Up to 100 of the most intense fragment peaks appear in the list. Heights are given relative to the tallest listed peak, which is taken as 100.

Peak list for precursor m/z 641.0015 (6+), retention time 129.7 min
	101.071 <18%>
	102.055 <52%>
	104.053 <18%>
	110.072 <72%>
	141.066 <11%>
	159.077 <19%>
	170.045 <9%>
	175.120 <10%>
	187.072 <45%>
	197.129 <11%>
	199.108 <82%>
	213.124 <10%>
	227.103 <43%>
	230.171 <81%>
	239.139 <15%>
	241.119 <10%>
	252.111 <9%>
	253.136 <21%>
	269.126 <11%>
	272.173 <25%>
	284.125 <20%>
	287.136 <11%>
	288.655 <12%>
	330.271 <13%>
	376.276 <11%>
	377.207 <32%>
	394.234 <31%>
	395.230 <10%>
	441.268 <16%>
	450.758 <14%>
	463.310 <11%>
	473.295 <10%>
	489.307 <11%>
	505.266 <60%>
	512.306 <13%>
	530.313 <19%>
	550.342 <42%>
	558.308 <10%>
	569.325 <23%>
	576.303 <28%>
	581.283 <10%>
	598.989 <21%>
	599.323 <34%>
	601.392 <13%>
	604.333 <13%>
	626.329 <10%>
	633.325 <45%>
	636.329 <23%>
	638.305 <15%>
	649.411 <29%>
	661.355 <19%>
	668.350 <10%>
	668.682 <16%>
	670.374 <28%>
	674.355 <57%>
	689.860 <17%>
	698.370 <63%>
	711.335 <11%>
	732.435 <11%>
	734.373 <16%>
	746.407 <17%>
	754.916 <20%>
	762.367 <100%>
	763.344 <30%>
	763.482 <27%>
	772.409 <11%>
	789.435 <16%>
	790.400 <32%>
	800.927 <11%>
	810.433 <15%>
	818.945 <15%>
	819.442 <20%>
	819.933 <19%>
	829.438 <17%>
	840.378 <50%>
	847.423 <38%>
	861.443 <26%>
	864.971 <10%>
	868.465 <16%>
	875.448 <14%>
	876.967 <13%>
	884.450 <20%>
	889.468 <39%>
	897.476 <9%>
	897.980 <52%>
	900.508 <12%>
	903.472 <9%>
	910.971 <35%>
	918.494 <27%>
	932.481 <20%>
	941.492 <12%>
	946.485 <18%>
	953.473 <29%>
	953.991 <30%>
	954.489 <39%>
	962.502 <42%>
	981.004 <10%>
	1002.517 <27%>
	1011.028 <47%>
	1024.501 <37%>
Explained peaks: 175.120: y(1), 272.173: y(2), 789.435: y(6), 698.370: y(11)++, 754.916: y(12)++, 818.945: y(13)++, 897.980: y(15)++, 598.989: y(15)+++, 962.502: y(16)++, 1011.028: y(17)++, 674.355: y(17)+++, 377.207: b(1), 505.266: b(2), 576.303: b(3), 633.325: b(4), 762.367: b(5), 875.448: b(6), 932.481: b(7), 861.443: b(12)++, 910.971: b(13)++, 772.409: y(6)-NH3, 689.860: y(11)-NH3++, 746.407: y(12)-NH3++, 810.433: y(13)-NH3++, 889.468: y(15)-NH3++, 953.991: y(16)-NH3++, 1002.517: y(17)-NH3++, 441.268: b(2)-CH4SO, 512.306: b(3)-CH4SO, 569.325: b(4)-CH4SO, 734.373: a(5), 141.066: int GT-H2O, 159.077: int GT, 187.072: int GE, 197.129: int VP, 199.108: int PT, 227.103: int PE, 269.126: int GTQ-H2O, 284.125: int PEG, 287.136: int GTQ, 473.295: int K[+229.1629]D, 489.307: int MK[+229.1629], 530.313: int K[+229.1629]DG, 604.333: int MK[+229.1629]D, 661.355: int MK[+229.1629]DG, 101.071: imm(Q), 102.055: imm(E), 104.053: imm(M), 110.072: imm(H), 230.171: intact tag, 599.323: y(15)+++ iso1, 819.442: y(13)++ iso1, 954.489: y(16)-NH3++ iso1
Best hit: [+229.1629]-M[+15.9949]QAGEIGEMK[+229.1629]DGVPEGTQLQAHRNPTYRPR
Reliability: high
PTMs: a TMT 6/10/11-plex tag on the N-terminus, oxidation on M1 and a TMT 6/10/11-plex tag on K10; Formula: C157[13C]8H268N48[15N]2O51S2; Calculated monoisotopic mass: 3839.9565 Da; Protein: Y-box-binding protein 3 (Ybx3, Q9JKB3); Protein positions: 251-280; Taxon: Mus musculus

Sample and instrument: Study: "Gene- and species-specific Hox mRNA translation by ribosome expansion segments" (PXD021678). The sample under study is from Mus musculus. Recorded for this sample: strain: C3H/10T1/2; material: cell lysate; extract: 4xS1m aptamer RNA pulldown, RNase A eluate. Proteins were proteolysed with trypsin. How were the spectra acquired? On LTQ Orbitrap Elite, using HCD.